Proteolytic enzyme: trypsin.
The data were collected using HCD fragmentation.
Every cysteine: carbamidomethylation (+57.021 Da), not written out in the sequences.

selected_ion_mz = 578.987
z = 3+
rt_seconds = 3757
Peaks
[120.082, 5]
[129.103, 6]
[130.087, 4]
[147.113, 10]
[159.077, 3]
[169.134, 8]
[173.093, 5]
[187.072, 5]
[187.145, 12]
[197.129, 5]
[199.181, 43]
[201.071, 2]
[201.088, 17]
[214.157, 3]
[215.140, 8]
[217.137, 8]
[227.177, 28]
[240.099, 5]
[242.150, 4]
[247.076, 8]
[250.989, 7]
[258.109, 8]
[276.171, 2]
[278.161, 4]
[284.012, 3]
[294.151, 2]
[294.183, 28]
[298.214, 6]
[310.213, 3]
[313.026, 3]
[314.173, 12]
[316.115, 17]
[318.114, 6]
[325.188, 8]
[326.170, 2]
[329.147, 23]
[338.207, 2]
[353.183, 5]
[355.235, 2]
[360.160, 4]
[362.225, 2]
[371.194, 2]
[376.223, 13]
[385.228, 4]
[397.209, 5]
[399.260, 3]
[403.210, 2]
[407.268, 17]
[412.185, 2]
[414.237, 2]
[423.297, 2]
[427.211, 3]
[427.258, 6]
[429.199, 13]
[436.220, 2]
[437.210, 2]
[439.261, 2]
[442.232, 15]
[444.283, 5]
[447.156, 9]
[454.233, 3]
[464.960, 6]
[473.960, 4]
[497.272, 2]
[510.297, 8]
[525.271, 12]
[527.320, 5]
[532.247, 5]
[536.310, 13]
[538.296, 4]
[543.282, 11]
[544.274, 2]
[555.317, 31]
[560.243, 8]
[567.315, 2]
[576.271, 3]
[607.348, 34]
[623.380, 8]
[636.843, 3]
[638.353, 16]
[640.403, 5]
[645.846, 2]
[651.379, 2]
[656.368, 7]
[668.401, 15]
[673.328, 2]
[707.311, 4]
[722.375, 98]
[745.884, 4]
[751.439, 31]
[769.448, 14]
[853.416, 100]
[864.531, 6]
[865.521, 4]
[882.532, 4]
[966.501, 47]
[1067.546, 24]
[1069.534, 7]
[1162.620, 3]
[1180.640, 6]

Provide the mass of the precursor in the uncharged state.
1733.939 Da, i.e. (m/z − 1.00728) × 3.

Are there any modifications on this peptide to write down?
None.

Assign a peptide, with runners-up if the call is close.
LLAEQLTLMDAELFK
How sure: confident

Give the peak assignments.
{"853.416": "y7", "722.375": "y6", "966.501": "y8", "199.181": "a2", "607.348": "y5", "555.317": "b5", "751.439": "b7-H2O", "227.177": "b2", "294.183": "y2", "1067.546": "y9", "329.147": "internal AEQ", "407.268": "y3", "316.115": "internal DAE", "201.088": "internal AE", "442.232": "internal LAEQ", "668.401": "b6", "769.448": "b7", "429.199": "internal DAEL", "536.310": "y4", "525.271": "y9-H2O++", "187.145": "internal LT-CO", "314.173": "internal LAE", "147.113": "y1", "447.156": "internal MDAE", "247.076": "internal MD", "215.140": "internal LT", "258.109": "internal EQ", "298.214": "b3", "864.531": "b8-H2O", "427.258": "b4", "318.114": "internal MDA", "129.103": "y1-H2O", "1180.640": "y10", "240.099": "internal EQ-H2O", "173.093": "internal AE-CO", "640.403": "a6", "187.072": "internal DA", "197.129": "internal LT-H2O", "353.183": "internal EQL-H2O", "527.320": "a5", "120.082": "imm. F", "242.150": "internal QL", "882.532": "b8", "745.884": "y13-H2O++", "360.160": "internal LMD", "130.087": "y1-NH3", "159.077": "internal DA-CO", "214.157": "internal QL-CO", "1162.620": "y10-H2O", "427.211": "y7++", "399.260": "a4", "645.846": "y11-H2O++", "651.379": "b6-NH3", "371.194": "internal EQL", "276.171": "y2-H2O"}